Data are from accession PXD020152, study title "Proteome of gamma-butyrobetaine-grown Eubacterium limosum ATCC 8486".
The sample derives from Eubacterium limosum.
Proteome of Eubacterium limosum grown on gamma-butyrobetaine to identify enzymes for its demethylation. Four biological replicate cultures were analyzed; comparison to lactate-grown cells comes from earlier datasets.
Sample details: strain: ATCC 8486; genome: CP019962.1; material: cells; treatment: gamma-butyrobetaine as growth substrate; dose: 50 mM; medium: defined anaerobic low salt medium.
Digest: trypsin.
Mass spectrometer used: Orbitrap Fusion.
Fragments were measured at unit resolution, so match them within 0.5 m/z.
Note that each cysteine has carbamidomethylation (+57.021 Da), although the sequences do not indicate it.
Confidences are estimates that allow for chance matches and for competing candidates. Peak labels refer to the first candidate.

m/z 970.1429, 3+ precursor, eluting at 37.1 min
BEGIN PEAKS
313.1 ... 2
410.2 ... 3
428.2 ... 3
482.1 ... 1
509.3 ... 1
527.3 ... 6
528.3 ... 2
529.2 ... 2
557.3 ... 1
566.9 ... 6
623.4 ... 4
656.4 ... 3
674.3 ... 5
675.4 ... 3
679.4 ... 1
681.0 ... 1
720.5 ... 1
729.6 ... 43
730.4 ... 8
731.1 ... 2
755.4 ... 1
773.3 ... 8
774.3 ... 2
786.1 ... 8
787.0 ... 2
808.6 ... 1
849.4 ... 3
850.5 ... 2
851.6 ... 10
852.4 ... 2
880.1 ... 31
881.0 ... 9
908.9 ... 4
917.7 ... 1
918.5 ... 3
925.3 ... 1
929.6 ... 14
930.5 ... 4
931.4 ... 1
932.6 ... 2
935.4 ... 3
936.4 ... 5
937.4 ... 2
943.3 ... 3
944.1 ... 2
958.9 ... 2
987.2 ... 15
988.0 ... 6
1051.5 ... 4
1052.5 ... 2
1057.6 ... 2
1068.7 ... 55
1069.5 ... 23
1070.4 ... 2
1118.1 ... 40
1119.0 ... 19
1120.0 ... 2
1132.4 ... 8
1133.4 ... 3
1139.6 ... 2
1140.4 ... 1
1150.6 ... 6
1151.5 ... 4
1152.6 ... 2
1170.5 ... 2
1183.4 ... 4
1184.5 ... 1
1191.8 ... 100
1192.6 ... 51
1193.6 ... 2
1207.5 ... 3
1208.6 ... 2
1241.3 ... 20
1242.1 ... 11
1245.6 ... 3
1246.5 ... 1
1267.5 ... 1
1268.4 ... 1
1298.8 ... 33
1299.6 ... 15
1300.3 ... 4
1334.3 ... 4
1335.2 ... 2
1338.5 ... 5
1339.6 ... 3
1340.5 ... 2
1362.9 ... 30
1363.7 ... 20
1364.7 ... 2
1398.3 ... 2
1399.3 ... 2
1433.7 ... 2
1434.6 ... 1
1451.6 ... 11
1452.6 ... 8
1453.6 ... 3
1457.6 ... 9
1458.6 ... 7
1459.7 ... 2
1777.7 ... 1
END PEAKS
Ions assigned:
y7	849.4
y10	1132.4
y10++	566.9
y11	1245.6
y11++	623.4
y13	1457.6
y13++	729.6
y14++	786.1
y15++	851.6
y16++	880.1
y17++	929.6
y18++	987.2
y19++	1068.7
y20++	1118.1
y21++	1191.8
y22++	1241.3
y23++	1298.8
y24++	1334.3
y25++	1362.9
y25+++	908.9
y26++	1398.3
b5	428.2
b6	527.3
b7	674.3
b8	773.3
b9	936.4
b10	1051.5
b11	1150.6
b12	1207.5
b13	1338.5
b14	1451.6
b5-H2O	410.2
b7-H2O	656.4
b9-H2O	918.5
b6 iso1	528.3
b7 iso1	675.4
b8 iso1	774.3
y7 iso1	850.5
b10 iso1	1052.5
y10 iso1	1133.4
b11 iso1	1151.5
b12 iso1	1208.6
y11 iso1	1246.5
b13 iso1	1339.6
b14 iso1	1452.6
y13 iso1	1458.6
Peptide: LAGADVFVYDVGMIPDLPADCEAVDKK
Match probability: 0.99
Mods: only the fixed ones | Elemental formula: C129H202N30O42S2 | Explained intensity: 69% | Bond coverage: 17 of 26 | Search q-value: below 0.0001 | From protein: Nicotinate-nucleotide--dimethylbenzimidazole phosphoribosyltransferase (cobT, A0AAC9QVE1) | Residues: 104-130 | Precursor neutral mass: 2907.407 Da